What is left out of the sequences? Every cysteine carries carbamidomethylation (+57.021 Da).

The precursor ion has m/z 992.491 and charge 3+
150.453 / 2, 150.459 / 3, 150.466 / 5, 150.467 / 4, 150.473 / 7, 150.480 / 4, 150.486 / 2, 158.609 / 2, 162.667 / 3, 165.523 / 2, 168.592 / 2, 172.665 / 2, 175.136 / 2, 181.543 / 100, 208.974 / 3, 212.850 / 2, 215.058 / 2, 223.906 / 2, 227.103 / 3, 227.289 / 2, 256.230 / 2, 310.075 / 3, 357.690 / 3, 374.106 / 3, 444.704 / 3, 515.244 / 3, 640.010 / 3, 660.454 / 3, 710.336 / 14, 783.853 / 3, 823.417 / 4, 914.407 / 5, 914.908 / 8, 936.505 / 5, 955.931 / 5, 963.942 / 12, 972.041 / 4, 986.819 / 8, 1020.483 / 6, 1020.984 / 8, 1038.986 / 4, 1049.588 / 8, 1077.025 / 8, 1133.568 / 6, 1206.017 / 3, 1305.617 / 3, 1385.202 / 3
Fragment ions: 710.34 y6, 823.42 y7 +L, 936.51 y8 +L, 1049.59 y9 +L, 1305.62 b12, 783.85 b14^2 +TC, 914.41 b16^2 +FN, 963.94 b17^2 +V, 1020.48 b18^2 +L, 1077.03 b19^2 +L, 1133.57 b20^2 +L, 986.82 prec-NH3^3, 914.91 b16^2 13C, 1020.98 b18^2 13C
Sequences that fit:
  NGPDTERLPTSHTCFNVLLLPEYSSK [fairly confident]
Modifications: only the fixed ones
Theoretical neutral mass: 2974.4495 Da
Matched intensity: 33%
Bond coverage: 7 of 25
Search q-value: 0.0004
Source protein: Ubiquitin-protein ligase E3A (UBE3A, Q05086)
Organism: Homo sapiens
Residues whose order the peaks leave open: N1-H12, T13-C14, F15-N16, P21-K26

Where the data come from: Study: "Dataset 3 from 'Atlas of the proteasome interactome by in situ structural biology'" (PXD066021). Source species: Homo sapiens. Sample details: strain: HCT116; material: cells; genotype: RPN11 biotin-TEV tagged knock-in; treatment: in situ SDA UV crosslinking. Digestion: trypsin. Acquired on Orbitrap Eclipse.